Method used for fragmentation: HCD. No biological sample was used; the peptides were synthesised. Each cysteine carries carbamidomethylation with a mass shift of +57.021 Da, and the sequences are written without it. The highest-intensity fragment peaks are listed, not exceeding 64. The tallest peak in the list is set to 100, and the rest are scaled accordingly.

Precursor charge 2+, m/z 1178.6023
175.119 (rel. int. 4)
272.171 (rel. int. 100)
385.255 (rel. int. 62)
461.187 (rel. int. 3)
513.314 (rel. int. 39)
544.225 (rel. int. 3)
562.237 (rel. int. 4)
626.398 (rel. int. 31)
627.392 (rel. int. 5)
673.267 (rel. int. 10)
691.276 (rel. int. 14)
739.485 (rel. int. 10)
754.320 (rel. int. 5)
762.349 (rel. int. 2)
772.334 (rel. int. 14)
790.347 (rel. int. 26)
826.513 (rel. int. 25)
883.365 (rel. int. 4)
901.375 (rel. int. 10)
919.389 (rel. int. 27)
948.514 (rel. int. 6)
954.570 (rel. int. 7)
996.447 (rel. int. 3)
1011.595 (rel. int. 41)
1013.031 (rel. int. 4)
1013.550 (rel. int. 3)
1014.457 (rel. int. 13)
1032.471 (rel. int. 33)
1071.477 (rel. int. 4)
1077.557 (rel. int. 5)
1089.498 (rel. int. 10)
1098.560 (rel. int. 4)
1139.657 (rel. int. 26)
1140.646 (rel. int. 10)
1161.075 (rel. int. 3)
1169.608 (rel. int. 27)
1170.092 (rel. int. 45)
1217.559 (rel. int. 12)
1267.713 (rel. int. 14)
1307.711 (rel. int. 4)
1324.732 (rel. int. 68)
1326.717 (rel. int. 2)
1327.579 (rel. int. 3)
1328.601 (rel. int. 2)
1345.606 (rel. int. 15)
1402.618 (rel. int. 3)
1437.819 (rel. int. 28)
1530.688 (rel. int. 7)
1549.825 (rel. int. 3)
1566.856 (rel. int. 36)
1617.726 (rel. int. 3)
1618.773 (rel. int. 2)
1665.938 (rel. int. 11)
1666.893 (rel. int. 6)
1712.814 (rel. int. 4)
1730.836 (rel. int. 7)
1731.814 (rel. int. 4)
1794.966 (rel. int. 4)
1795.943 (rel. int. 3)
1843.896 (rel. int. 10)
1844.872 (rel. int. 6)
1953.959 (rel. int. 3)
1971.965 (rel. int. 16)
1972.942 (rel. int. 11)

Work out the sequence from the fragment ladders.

For precursor m/z 1178.6023 and charge 2+: neutral mass 2355.190 Da.

From a start of water plus a proton (19.018), the y ions read from the C-terminal end:
y1 175.119: +156.101 = R
y2 272.171: +97.052 = P
y3 385.255: +113.084 = L/I
y4 513.314: +128.059 = Q
y5 626.398: +113.084 = L/I
y6 739.485: +113.087 = L/I
y7 826.513: +87.028 = S
y8 954.570: +128.057 = Q
y9 1011.595: +57.025 = G
y10 1139.657: +128.062 = Q
y11 1267.713: +128.056 = Q
y12 1324.732: +57.019 = G
y13 1437.819: +113.087 = L/I
y14 1566.856: +129.037 = E
y15 1665.938: +99.082 = V
y16 1794.966: +129.028 = E
What remains between the final y ion and the whole peptide (MH+)? 561.23 = a gap that this step does not resolve

For the b series, read from the N-terminus and start from a proton (1.007):
b? 461.187: +460.180 = a gap that this step does not resolve
b? 562.237: +101.050 = T
b? 691.276: +129.039 = E
b? 790.347: +99.071 = V
b? 919.389: +129.042 = E
b? 1032.471: +113.082 = L/I
b? 1089.498: +57.027 = G
b? 1217.559: +128.061 = Q
b? 1345.606: +128.047 = Q
b? 1402.618: +57.012 = G
b? 1530.688: +128.070 = Q
b? 1617.726: +87.038 = S
b? 1843.896: +226.170 = a mass that would fit L/I + L/I
b? 1971.965: +128.069 = Q
Between the last b ion and the whole peptide (MH+ - H2O): 366.22 = a gap that this step does not resolve

Combined: [460.180 Da]TEVELGQQGQSLLQLPR. These steps give only the mass of each gap. Each L may be isoleucine.

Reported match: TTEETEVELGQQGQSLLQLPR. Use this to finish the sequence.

460.180: TTEE, 460.181 by calculation
Total: 2355.192 Da calculated, 2355.190 Da from the precursor.

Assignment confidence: almost certain, 99%
Fragment annotation:
175.119	y1
272.171	y2
385.255	y3
461.187	b4
513.314	y4
544.225	b5-H2O
562.237	b5
626.398	y5
673.267	b6-H2O
691.276	b6
739.485	y6
762.349	a7
772.334	b7-H2O
790.347	b7
826.513	y7
901.375	b8-H2O
919.389	b8
948.514	y17++
954.570	y8
1011.595	y9
1013.031	y18++
1014.457	b9-H2O
1032.471	b9
1071.477	b10-H2O
1077.557	y19++
1089.498	b10
1139.657	y10
1169.608	prec-H2O++
1170.092	prec-NH3++
1217.559	b11
1267.713	y11
1307.711	y12-NH3
1324.732	y12
1328.601	b12-NH3
1345.606	b12
1402.618	b13
1437.819	y13
1530.688	b14
1549.825	y14-NH3
1566.856	y14
1617.726	b15
1665.938	y15
1712.814	b16-H2O
1794.966	y16
1843.896	b17
1953.959	b18-H2O
1971.965	b18